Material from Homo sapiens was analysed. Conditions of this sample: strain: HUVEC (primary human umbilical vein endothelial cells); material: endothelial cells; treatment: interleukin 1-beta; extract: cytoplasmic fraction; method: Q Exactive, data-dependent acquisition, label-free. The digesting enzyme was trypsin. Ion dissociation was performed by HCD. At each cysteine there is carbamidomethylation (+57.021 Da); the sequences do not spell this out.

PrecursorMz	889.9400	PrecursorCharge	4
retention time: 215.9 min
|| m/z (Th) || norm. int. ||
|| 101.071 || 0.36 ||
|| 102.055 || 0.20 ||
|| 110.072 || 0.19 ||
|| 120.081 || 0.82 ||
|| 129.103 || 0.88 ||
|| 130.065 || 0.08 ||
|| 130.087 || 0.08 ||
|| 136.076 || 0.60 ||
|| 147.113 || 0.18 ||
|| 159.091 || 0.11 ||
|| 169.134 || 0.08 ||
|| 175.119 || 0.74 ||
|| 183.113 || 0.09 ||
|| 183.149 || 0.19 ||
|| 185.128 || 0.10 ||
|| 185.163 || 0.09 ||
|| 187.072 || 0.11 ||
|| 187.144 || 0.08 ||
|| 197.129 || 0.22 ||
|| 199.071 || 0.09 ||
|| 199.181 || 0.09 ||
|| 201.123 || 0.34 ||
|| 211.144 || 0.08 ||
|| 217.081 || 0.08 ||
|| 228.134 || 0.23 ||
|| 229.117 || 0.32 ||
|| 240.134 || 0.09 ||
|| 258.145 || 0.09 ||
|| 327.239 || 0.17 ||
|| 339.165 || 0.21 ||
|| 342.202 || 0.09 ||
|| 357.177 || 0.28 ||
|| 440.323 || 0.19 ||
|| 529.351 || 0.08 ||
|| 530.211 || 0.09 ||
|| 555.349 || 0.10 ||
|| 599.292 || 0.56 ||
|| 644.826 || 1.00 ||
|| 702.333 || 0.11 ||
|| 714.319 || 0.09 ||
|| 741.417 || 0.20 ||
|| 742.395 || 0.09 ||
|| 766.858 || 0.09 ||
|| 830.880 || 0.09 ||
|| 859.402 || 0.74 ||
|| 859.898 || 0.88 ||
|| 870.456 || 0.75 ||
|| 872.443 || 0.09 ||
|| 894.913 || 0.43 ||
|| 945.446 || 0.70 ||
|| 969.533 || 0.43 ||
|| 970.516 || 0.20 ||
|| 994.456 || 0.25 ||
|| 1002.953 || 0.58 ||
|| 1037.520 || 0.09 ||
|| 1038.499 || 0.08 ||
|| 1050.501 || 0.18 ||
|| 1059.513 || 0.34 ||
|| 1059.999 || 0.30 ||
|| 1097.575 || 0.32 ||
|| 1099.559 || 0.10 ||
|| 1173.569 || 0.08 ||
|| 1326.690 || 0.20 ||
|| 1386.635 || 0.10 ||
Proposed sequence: KVVLDGEEVQ(+0.98)IDILDTAGQEDYAAIRDNYFR
Confidence in the match: 55%
Could also be: KVVLDGEEVQIDILDTAGQEDYAAIRDNYFR via the M+1 peak (45%)
The 1 Da shift has two readings: isotope or deamidation.
Labelled peaks for the leading candidate: [(175.119, "y1 +R"), (599.292, "y4 +NYF"), (714.319, "y5 +D"), (644.826, "y10^2"), (702.333, "y11^2 +D"), (766.858, "y12^2 +E"), (830.880, "y13^2 +Q"), (859.402, "y14^2 +G"), (894.913, "y15^2 +A"), (945.446, "y16^2 +T"), (1002.953, "y17^2 +D"), (1059.513, "y18^2 +L"), (1173.569, "y20^2 +DI"), (327.239, "b3 +KVV"), (440.323, "b4 +L"), (555.349, "b5 +D"), (741.417, "b7 +GE"), (870.456, "b8 +E"), (969.533, "b9 +V"), (1326.690, "b12 +Q(+0.98)ID"), (1037.520, "y8-NH3"), (1386.635, "y11-NH3"), (994.456, "y17-NH3^2"), (1050.501, "y18-H2O^2"), (211.144, "b2-NH3"), (185.128, "AI internal"), (187.072, "GE internal"), (199.071, "DT-H2O internal"), (201.123, "LD-CO internal"), (217.081, "DT internal"), (229.117, "LD internal"), (342.202, "VQ(+0.98)I internal"), (101.071, "immonium Q"), (102.055, "immonium E"), (120.081, "immonium F"), (136.076, "immonium Y"), (859.898, "y14^2 isotope")]